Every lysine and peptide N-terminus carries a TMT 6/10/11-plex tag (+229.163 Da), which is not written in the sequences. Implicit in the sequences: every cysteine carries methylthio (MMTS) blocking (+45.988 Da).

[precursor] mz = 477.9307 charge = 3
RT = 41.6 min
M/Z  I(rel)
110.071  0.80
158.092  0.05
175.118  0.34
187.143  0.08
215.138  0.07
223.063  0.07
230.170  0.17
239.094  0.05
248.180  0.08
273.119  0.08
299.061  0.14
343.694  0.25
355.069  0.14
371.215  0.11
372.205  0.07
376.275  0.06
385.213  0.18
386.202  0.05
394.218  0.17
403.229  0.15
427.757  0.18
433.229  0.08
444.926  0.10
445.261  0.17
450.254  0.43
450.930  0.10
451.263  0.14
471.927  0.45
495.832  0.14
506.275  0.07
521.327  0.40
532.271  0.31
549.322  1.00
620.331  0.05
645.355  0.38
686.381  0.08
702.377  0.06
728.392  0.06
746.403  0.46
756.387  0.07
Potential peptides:
1) YGVHTLEIN[+0.9840]R - 99%
Mass error: -1.3 ppm
Matched intensity: 80%
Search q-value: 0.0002
Protein: Myomesin 2 (Myom2, Q14BI5)
Taxon: Mus musculus
Precursor neutral mass: 1430.770 Da
Marked peaks: 175.118 is y1 | 403.229 is y3 | 532.271 is y4 | 645.355 is y5 | 746.403 is y6 | 450.254 is b2 | 549.322 is b3 | 686.381 is b4 | 343.694 is b4++ | 394.218 is b5++ | 158.092 is y1-NH3 | 273.119 is y2-NH3 | 386.202 is y3-NH3 | 728.392 is y6-H2O | 433.229 is y7-H2O++ | 385.213 is b5-H2O++ | 506.275 is b7-H2O++ | 620.331 is b9-H2O++ | 521.327 is a3 | 471.927 is precursor-H2O+++ | 187.143 is TL-CO internal | 215.138 is TL internal | 451.263 is VHTL internal | 110.071 is Imm-H | 230.170 is tag ion

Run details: The sample is from Mus musculus. Experimental condition: strain: C57BL/6J; material: quadriceps muscle; extract: TiO2 phosphopeptide enrichment (acetyl-lysine flow-through); sex: female; mixed groups: young, aged, aged + Corylin, pooled reference. Proteolysis was carried out with trypsin. Acquisition was done on Orbitrap Fusion Lumos.